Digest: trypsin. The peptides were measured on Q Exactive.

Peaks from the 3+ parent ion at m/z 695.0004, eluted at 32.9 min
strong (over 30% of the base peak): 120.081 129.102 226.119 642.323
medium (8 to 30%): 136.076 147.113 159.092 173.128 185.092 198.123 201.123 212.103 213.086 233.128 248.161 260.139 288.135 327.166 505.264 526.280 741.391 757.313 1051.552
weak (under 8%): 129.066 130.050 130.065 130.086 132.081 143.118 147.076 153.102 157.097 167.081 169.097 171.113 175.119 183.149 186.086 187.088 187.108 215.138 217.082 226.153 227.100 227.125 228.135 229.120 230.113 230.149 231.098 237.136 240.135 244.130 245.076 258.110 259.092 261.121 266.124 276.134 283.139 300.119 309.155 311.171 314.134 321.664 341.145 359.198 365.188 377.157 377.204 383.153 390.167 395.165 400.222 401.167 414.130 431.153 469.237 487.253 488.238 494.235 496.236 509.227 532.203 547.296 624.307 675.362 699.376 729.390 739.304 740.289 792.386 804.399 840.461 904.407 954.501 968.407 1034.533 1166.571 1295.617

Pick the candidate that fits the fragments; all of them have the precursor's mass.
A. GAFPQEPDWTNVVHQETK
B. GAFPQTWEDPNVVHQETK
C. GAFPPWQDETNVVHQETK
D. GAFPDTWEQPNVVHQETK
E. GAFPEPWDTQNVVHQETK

Best fit: B
Matched b and y ions stand at 11 for A, 15 for B, 11 for C, 13 for D and 11 for E.

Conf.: confident
Annotated peaks:
ion	m/z
F immonium	120.081
b2	129.066
y1-H2O	129.102
y1-NH3	130.086
y1	147.113
W immonium	159.092
y2-H2O	230.149
y4-H2O++	244.130
y2	248.161
b3	276.134
int PQT-H2O	309.155
int PNV	311.171
y5++	321.664
int PQT	327.166
y3-H2O	359.198
int HQE-H2O	377.157
y3	377.204
int HQE	395.165
int WED	431.153
y8-NH3++	469.237
y4-H2O	487.253
y4-NH3	488.238
int VHQE	494.235
y4	505.264
y9++	526.280
int TWED	532.203
int PNVVH	547.296
y5-H2O	624.307
y5	642.323
int PNVVHQ	675.362
y6	741.391
int PQTWED	757.313
y7	840.461
y8	954.501
y9-NH3	1034.533
y9	1051.552
y10	1166.571
y11	1295.617